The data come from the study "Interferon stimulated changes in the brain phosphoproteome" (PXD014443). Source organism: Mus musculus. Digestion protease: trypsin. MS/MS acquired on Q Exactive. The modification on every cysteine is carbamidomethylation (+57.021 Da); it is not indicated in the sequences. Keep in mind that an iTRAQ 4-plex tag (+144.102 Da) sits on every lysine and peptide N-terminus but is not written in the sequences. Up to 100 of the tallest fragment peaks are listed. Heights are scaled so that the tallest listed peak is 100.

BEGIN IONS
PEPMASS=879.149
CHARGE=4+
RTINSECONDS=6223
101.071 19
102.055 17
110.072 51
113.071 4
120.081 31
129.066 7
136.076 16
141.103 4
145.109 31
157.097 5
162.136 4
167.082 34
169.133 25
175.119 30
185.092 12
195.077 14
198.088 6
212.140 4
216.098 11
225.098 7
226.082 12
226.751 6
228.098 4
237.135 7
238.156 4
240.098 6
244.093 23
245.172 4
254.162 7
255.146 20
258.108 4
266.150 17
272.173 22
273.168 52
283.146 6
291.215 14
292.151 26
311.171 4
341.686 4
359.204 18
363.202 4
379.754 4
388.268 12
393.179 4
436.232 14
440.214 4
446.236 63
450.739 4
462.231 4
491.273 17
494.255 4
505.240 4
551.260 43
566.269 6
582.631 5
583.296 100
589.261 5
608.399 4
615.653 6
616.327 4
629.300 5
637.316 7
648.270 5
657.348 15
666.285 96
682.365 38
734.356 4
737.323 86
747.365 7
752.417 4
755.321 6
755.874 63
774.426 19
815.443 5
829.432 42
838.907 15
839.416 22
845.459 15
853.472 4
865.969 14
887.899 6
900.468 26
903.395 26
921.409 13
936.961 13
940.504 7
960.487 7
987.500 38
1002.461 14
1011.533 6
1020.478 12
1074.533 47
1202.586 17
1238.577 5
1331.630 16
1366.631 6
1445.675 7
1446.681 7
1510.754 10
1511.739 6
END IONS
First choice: QYDDAPSVPRGPT(ph)PS(ph)PVNEQSSAFVHSSPR (99%)
Elemental formula: C142[13C]3H223N42[15N]O55P2
Species: Mus musculus
Residues the ladder does not order: P6-S7, P9-R10, G11-V17
Fragment ions: 583.296 -> y_5; 666.285 -> b_4; 737.323 -> b_5; 446.236 -> y_4; 755.874 -> b_13-H3PO4 2+; 273.168 -> b_1; 110.072 -> immonium H; 1074.533 -> y_10; 551.260 -> b_3; 829.432 -> y_7; 682.365 -> y_6; 987.500 -> y_9; 167.082 -> int. PS-H2O; 145.109 -> tag ion; 120.081 -> immonium F; 175.119 -> y_1; 903.395 -> b_7-H2O; 900.468 -> y_8; 292.151 -> y_5 2+; 244.093 -> int. NE; 272.173 -> y_2; 255.146 -> y_2-NH3; 101.071 -> immonium Q; 359.204 -> y_3; 102.055 -> immonium E; 1202.586 -> y_11; 1331.630 -> y_12; 136.076 -> immonium Y; 436.232 -> b_2; 1002.461 -> b_8-H2O; 921.409 -> b_7; 1020.478 -> b_8; 185.092 -> int. PS; 226.082 -> int. NE-H2O; 216.098 -> int. QS; 1510.754 -> b_13-H3PO4; 254.162 -> y_2-H2O; 1446.681 -> y_13 iso1; 225.098 -> int. HS; 237.135 -> int. VH; 1445.675 -> y_13; 637.316 -> b_10 2+; 887.899 -> b_15-H3PO4 2+; 198.088 -> int. QS-H2O; 283.146 -> y_5-H2O 2+; 566.269 -> y_5-NH3; 240.098 -> int. EQ-H2O; 157.097 -> int. PS-CO; 648.270 -> b_4-H2O; 450.739 -> y_8 2+; 311.171 -> int. PVN; 245.172 -> a_1; 341.686 -> y_6 2+; 258.108 -> int. EQ; 494.255 -> y_9 2+; 440.214 -> int. PVNE; 393.179 -> int. SSAF